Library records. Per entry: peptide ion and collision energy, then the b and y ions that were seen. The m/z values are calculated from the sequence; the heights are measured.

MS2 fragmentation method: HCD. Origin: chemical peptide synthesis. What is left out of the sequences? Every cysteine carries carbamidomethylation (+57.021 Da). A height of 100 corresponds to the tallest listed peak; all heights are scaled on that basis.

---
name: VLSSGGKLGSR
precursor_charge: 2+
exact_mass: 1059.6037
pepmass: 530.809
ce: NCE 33
productMz: [175.1190, 213.1598, 300.1918, 319.1725, 337.7008, 381.2169, 424.7329, 432.2565, 481.2749, 560.3515, 617.3729, 674.3944, 742.4457, 761.4265, 848.4584, 961.5425]
y: [2, 27, 5, 6, 5, 14, 69, 8, 44, 2, 7, 17, 1, 22, 100, 7]
label: ["y1", "b2", "b3", "y3", "y7^2", "y8^2", "y9^2", "y4", "y10^2", "y5", "y6", "y7", "b8", "y8", "y9", "y10"]

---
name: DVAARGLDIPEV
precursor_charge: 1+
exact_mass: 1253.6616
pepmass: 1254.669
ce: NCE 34
productMz: [215.1026, 286.1397, 344.1816, 357.1768, 513.2780, 570.2994, 683.3835, 798.4105, 898.4993, 911.4945, 1040.5735, 1137.5898, 1139.6418]
y: [2, 7, 6, 4, 9, 1, 10, 100, 1, 11, 4, 7, 18]
label: ["b2", "b3", "y3", "b4", "b5", "b6", "b7", "b8", "y8", "b9", "y10", "b11", "y11"]

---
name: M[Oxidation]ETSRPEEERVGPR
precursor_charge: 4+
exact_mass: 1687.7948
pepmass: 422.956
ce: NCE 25
productMz: [277.0853, 292.6850, 356.8526, 357.2063, 408.8863, 421.7276, 437.8970, 471.5795, 486.2489, 514.5938, 534.7753]
y: [5, 2, 7, 24, 5, 7, 32, 100, 5, 49, 15]
label: ["b2", "y5^2", "y9^3", "y6^2", "y10^3", "y7^2", "y11^3", "y12^3", "y8^2", "y13^3", "y9^2"]

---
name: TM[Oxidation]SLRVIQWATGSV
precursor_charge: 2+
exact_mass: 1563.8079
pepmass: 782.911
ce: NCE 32
productMz: [118.0863, 205.1183, 249.0903, 262.1397, 336.1224, 363.1874, 409.2336, 434.2245, 473.2629, 566.3026, 601.8212, 605.3076, 620.3038, 652.3450, 704.3760, 817.4600, 945.5186, 1116.6160, 1131.5979, 1202.6350, 1303.6827, 1316.7321, 1360.7042]
y: [11, 40, 10, 13, 2, 22, 4, 9, 38, 30, 19, 6, 6, 8, 11, 44, 100, 3, 33, 41, 8, 8, 3]
label: ["y1", "y2", "b2", "y3", "b3", "y4", "b7^2", "y5", "b8^2", "b9^2", "b10^2", "b5", "y6", "b11^2", "b6", "b7", "b8", "y10", "b9", "b10", "b11", "y12", "b12"]

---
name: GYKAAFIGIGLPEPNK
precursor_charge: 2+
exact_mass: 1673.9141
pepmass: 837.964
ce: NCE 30
productMz: [147.1128, 221.0921, 261.1557, 349.1870, 358.2085, 420.2242, 487.2511, 491.2613, 584.3038, 638.3297, 697.3879, 727.9219, 751.4138, 754.4094, 808.4352, 809.4536, 867.4935, 921.5193, 924.5149, 978.5407, 1037.5990, 1091.6248, 1184.6674, 1255.7045, 1317.7201, 1326.7416, 1454.8365]
y: [6, 7, 7, 13, 100, 55, 4, 43, 96, 33, 12, 31, 37, 52, 10, 6, 14, 19, 93, 6, 48, 21, 46, 41, 11, 37, 2]
label: ["y1", "b2", "y2", "b3", "y3", "b4", "y4", "b5", "y5", "b6", "y6", "y14^2", "b7", "y7", "b8", "y15^2", "y8", "b9", "y9", "b10", "y10", "b11", "y11", "y12", "b13", "y13", "y14"]